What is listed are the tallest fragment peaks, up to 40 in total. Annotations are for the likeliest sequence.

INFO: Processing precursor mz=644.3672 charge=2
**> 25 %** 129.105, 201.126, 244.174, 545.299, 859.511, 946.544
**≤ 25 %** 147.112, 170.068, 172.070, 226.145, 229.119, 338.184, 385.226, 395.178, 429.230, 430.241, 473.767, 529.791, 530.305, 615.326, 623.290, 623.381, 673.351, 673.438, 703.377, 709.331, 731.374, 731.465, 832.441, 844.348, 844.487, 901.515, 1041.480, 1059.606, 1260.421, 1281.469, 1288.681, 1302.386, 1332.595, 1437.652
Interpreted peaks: 147.112: y1, 244.174: y2, 545.299: y5, 859.511: y8, 430.241: y8^2, 946.544: y9, 473.767: y9^2, 1059.606: y10, 530.305: y10^2, 229.119: b2, 429.230: b4, 615.326: b6, 201.126: a2
Peptide call: DLISSVKPGFPK
Estimated confidence: 99%
Modifications: none | Chemical formula: C60H98N14O17 | Bond coverage: 7 of 11

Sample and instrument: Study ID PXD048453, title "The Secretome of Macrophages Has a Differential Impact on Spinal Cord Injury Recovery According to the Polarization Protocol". The sample analysed here came from Mus musculus. Proteolysis: trypsin. Instrument used: TripleTOF 6600.